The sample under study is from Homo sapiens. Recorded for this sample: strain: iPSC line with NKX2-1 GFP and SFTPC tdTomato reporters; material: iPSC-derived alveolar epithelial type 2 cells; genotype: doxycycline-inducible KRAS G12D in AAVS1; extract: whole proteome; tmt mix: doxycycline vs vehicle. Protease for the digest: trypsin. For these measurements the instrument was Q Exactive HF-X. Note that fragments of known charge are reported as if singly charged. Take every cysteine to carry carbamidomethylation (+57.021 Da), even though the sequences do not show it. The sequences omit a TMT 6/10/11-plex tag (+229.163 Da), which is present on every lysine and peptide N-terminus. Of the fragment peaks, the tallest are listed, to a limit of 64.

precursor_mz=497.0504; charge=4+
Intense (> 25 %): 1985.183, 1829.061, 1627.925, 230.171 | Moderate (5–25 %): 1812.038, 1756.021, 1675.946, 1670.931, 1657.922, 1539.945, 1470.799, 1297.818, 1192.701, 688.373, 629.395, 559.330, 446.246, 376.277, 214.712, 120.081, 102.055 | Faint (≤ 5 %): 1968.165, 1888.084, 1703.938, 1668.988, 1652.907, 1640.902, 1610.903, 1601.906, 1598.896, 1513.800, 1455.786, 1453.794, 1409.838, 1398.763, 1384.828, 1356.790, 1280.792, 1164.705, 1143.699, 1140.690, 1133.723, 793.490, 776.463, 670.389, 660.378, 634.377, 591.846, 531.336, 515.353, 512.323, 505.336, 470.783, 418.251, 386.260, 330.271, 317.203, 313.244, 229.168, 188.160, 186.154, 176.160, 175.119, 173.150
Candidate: SELEFKFNRK, probability 99%
Modifications: only the fixed ones
Monoisotopic mass: 1984.1714 Da
Share of listed intensity explained: 48%
Bonds covered: 7 of 9
Precursor neutral mass: 1984.172 Da
Assigned peaks:
* 1985.183 = precursor
* 230.171 = cleaved tag
* 120.081 = imm. F
* 446.246 = b2
* 1192.701 = b6
* 688.373 = b4
* 559.330 = b3
* 376.277 = y1
* 1297.818 = y6
* 629.395 = y3-17
* 1539.945 = y8
* 102.055 = imm. E
* 776.463 = y4-17
* 1164.705 = a6
* 1280.792 = y6-17
* 317.203 = b1
* 1133.723 = y5-17
* 418.251 = a2
* 1409.838 = y7-17
* 660.378 = a4
* 515.353 = y2-17
* 1668.988 = y9
* 531.336 = a3
* 793.490 = y4
* 670.389 = b7(2+)
* 634.377 = internal-EFK